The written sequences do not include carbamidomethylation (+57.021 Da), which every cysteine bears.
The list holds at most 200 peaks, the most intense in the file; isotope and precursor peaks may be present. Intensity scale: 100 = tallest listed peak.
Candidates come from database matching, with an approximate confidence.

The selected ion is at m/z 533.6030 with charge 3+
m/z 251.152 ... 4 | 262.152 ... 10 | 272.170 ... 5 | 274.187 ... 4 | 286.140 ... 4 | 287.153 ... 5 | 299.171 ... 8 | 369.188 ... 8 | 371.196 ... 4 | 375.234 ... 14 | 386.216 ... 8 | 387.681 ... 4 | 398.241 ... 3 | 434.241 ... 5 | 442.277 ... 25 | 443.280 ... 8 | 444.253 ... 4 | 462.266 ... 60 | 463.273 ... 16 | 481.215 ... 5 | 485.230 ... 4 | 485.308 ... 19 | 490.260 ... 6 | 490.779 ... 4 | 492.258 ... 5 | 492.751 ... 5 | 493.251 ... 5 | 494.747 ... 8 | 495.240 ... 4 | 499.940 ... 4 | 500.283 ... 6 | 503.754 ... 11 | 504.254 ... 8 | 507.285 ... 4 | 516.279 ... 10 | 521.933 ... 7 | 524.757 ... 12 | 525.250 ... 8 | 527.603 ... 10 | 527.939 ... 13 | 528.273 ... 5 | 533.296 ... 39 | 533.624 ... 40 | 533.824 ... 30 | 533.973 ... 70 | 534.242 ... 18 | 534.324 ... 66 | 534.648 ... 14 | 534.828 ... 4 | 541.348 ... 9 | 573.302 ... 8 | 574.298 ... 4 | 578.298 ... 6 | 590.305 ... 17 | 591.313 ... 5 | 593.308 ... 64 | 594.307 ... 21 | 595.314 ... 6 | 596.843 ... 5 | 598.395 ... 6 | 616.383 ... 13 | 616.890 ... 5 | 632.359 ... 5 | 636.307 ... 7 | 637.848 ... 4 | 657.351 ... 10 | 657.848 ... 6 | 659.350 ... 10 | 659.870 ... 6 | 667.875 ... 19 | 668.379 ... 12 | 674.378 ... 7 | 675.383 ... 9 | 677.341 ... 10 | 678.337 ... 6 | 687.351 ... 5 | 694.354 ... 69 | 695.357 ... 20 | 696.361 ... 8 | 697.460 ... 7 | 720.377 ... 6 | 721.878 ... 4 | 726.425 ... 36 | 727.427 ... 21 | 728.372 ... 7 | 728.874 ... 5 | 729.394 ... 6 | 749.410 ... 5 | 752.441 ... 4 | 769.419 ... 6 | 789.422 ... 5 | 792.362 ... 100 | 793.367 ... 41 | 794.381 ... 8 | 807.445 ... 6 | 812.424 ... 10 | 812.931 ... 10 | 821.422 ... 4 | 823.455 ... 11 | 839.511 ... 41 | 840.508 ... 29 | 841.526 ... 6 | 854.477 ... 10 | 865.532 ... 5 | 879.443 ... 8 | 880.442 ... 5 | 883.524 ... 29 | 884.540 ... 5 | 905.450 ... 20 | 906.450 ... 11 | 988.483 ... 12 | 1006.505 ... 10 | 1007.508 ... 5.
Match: RQTFGSDLTMSLSR
Match confidence: high
PTMs: none; Chemical formula: C66H111N21O23S; Mass error: -0.7 ppm; Share of listed intensity explained: 42%; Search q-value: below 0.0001; Observed mass: 1597.787 Da; Order not fixed by the main ion series: R1-T3, F4-G5, S13-R14
Fragment matches: y2 at 262.152 | b3-NH3 at 369.188 | y3 at 375.234 | b3 at 386.216 | b7-H2O²⁺ at 387.681 | y4-H2O at 444.253 | y4 at 462.266 | y4 isotope at 463.273 | b9-H2O²⁺ at 494.747 | b9-NH3²⁺ at 495.240 | b9²⁺ at 503.754 | b9²⁺ isotope at 504.254 | y10-H2O²⁺ at 524.757 | y10-NH3²⁺ at 525.250 | precursor-H2O³⁺ at 527.603 | precursor-NH3³⁺ at 527.939 | precursor-NH3³⁺ isotope at 528.273 | b5 at 590.305 | b5 isotope at 591.313 | y5 at 593.308 | y5 isotope at 594.307 | y5 2nd isotope at 595.314 | b6 at 677.341 | y6 at 694.354 | y6 isotope at 695.357 | y6 2nd isotope at 696.361 | y7-H2O at 789.422 | b7 at 792.362 | b7 isotope at 793.367 | y7 at 807.445 | b8 at 905.450 | b8 isotope at 906.450 | b9-H2O at 988.483 | b9 at 1006.505 | b9 isotope at 1007.508
Likely interfering peptide: AIGEVIPQLK (2+), giving b4 at 371.196 | y4 at 485.308 | y5 at 598.395 | y6 at 697.460 | y8 at 883.524

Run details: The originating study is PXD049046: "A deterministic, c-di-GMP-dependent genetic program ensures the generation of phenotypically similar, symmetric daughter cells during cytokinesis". Organism of origin: Myxococcus xanthus. Recorded for this sample: material: cells; treatment: biotin 100 µM and cephalexin 35 µg/ml; time: 4 h; medium: 1% CTT liquid medium; extract: streptavidin enrichment of biotinylated proteins, on-bead tryptic digest. Protease used: trypsin. Spectra were acquired by HCD fragmentation; the instrument was Orbitrap Exploris 480.